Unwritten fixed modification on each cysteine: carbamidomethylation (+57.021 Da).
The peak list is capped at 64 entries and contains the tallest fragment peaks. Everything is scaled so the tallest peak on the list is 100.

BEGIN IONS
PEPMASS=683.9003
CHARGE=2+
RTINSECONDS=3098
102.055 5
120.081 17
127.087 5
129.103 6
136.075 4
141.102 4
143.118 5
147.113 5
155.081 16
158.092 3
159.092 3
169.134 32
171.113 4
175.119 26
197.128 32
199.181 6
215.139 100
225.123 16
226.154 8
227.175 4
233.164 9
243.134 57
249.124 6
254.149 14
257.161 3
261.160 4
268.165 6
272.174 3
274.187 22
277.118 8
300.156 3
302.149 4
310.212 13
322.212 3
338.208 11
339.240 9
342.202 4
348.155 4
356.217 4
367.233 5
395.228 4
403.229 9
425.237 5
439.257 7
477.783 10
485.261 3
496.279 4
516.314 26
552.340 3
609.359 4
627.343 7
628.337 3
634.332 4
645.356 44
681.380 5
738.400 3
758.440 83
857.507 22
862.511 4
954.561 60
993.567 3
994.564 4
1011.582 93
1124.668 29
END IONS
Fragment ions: 175.119 y1, 274.187 y2, 403.229 y3, 516.314 y4, 645.356 y5, 758.440 y6, 857.507 y7, 954.561 y8, 477.783 y8++, 1011.582 y9, 1124.668 y10, 243.134 b2, 356.217 b3, 609.359 b6, 158.092 y1-NH3, 257.161 y2-NH3, 627.343 y5-H2O, 993.567 y9-H2O, 994.564 y9-NH3, 225.123 b2-H2O, 338.208 b3-H2O, 395.228 b4-H2O, 102.055 a1, 215.139 a2, 127.087 internal GP-CO, 143.118 internal LG-CO, 155.081 internal GP, 169.134 internal PV-CO, 171.113 internal LG, 197.128 internal PV, 199.181 internal LL-CO, 227.175 internal LL, 254.149 internal GPV, 268.165 internal LGP, 310.212 internal PVL, 342.202 internal VLE, 367.233 internal LGPV, 439.257 internal PVLE, 485.261 internal LELE, 552.340 internal PVLEL, 681.380 internal PVLELE
Best candidate: ELLGPVLELEVR 99%
PTMs: none
Formula: C62H107N15O19
Mass error: -0.5 ppm
Measured neutral mass: 1365.786 Da

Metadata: Fragment ions were generated by HCD. These are synthetic peptides, not a digest.